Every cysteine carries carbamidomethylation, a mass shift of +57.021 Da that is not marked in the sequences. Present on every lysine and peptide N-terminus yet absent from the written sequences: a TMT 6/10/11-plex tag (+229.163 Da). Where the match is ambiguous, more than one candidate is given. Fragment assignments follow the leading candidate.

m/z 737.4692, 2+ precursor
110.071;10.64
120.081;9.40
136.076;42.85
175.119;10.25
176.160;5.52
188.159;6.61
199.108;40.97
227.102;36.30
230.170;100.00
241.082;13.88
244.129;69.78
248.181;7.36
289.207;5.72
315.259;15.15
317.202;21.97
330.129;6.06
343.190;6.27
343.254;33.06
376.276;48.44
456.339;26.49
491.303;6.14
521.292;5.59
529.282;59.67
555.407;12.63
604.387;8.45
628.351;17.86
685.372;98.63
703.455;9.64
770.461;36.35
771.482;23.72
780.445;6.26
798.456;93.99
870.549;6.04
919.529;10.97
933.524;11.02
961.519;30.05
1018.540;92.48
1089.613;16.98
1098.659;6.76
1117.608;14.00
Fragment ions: 230.170 = cleaved tag | 315.259 = a1 | 343.254 = b1 | 376.276 = y1 | 456.339 = b2 | 491.303 = y2 | 555.407 = b3 | 604.387 = y3 | 703.455 = y4 | 771.482 = b5 | 870.549 = b6 | 919.529 = y6 | 1098.659 = b8
Matches: {"LLVTDVLDK": "confident"}
Formula: C62[13C]8H122N12[15N]2O19
Monoisotopic mass: 1472.9220 Da
Precursor error: +1.3 ppm
Intensity explained: 28%
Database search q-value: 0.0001
Measured neutral mass: 1472.924 Da

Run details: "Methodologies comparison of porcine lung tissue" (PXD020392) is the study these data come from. The sample material stems from Sus scrofa domesticus. Recorded for this sample: material: lung tissue; tmt mix: control and hydrogen sulfide inhalation lung samples; fraction: fraction 4. Peptides were generated by digestion with trypsin. Fragmentation was carried out by HCD, with Orbitrap Fusion Lumos as the instrument.